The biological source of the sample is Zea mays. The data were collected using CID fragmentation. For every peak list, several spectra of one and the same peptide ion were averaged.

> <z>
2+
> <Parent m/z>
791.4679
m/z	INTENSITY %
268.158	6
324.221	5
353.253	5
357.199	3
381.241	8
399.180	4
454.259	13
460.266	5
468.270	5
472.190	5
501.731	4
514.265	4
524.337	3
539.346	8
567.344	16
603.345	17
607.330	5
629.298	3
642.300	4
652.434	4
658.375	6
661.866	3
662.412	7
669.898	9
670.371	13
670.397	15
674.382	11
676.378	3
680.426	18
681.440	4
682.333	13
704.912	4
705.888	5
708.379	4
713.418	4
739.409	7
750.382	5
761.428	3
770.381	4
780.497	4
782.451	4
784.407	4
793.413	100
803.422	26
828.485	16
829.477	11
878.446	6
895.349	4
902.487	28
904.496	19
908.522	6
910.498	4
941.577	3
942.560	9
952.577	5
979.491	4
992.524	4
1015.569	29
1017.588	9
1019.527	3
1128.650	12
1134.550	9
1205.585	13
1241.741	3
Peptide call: VGSPIIIVEAPVM(ox)LK
Probability: 0.99
Chemical formula: C73H128N16O20S
Calculated mass: 1580.9212 Da
Share of listed intensity explained: 38%
Order not shown by the fragments: V1-G2, P11-K15
Annotation: 1015.569 is y9; 902.487 is y8; 803.422 is y7; 680.426 is b7; 603.345 is y5; 567.344 is b6; 454.259 is b5; 1128.650 is y10; 674.382 is y6; 669.898 is y12(2+); 539.346 is a6; 662.412 is b7-H2O; 268.158 is int(APV); 908.522 is b9; 324.221 is int(PII); 782.451 is parent-H2O(2+); 652.434 is a7; 681.440 is b7+i; 713.418 is y13(2+); 1241.741 is y11